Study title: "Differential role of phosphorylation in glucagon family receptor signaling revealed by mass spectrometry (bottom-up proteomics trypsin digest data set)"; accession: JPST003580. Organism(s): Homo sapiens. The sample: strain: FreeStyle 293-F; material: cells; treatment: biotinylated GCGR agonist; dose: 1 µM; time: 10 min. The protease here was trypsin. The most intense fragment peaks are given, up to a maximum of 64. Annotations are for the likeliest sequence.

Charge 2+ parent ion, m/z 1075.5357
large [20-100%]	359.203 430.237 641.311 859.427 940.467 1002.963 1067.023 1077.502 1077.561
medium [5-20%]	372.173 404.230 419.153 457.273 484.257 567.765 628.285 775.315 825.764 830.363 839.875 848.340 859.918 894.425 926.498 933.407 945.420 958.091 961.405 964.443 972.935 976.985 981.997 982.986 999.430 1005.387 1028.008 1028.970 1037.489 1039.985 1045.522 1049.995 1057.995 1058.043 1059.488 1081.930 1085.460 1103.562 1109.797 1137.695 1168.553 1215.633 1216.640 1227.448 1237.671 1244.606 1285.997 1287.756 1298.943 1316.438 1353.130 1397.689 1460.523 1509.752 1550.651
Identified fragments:
| m/z | ion |
|---|---|
| 359.20 | y3 +PSR |
| 430.24 | y4 +A |
| 1509.75 | y13 |
| 940.47 | y16++ +PC[Carbamidomethyl]I |
| 641.31 | b6 |
| 1067.02 | p-NH3++ |
Interpretation: [Carbamidomethyl]-AAAPC[Carbamidomethyl]IIFFDELDSLAPSR
Probability correct: 40%
Not ruled out: another sequence or form (prob. 60%)
Precursor neutral mass: 2149.057 Da